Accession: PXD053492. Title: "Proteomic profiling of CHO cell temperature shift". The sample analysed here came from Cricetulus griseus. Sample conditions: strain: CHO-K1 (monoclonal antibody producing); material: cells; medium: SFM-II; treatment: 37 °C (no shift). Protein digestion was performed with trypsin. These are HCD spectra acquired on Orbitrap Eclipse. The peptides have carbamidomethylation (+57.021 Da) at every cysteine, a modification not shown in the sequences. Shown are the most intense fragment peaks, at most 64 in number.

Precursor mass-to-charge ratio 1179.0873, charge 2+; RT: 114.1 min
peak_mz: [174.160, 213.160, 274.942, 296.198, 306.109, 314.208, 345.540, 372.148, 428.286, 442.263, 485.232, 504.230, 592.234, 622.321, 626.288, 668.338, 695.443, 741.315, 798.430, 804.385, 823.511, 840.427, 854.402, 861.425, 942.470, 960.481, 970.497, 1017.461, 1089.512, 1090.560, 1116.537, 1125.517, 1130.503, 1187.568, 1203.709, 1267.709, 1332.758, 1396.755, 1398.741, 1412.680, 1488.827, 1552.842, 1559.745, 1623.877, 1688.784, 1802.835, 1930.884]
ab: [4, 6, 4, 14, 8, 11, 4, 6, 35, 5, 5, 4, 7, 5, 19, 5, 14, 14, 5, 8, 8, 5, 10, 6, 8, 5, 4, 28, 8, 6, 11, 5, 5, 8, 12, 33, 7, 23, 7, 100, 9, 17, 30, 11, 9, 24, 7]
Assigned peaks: 626.29 is y5, 741.32 is y6, 854.40 is y7, 1017.46 is y8, 1116.54 is y9, 1187.57 is y10, 1412.68 is y12, 1559.75 is y13, 1688.78 is y14, 1802.84 is y15, 1930.88 is y16, 314.21 is b3, 798.43 is b7, 296.20 is b3-18, 372.15 is int(QNE), 442.26 is int(SLLQ), 485.23 is int(LQNE)
Ranked matches: {"ISLLQNEFPQAVYIDSYNSR": "99%"}
Modifications: none
Elemental formula: C106H161N27O34
Share of listed intensity explained: 52%
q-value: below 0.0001
Observed mass: 2356.160 Da
Order not fixed by the main ion series: I1-L3, P9-Q10, S16-R20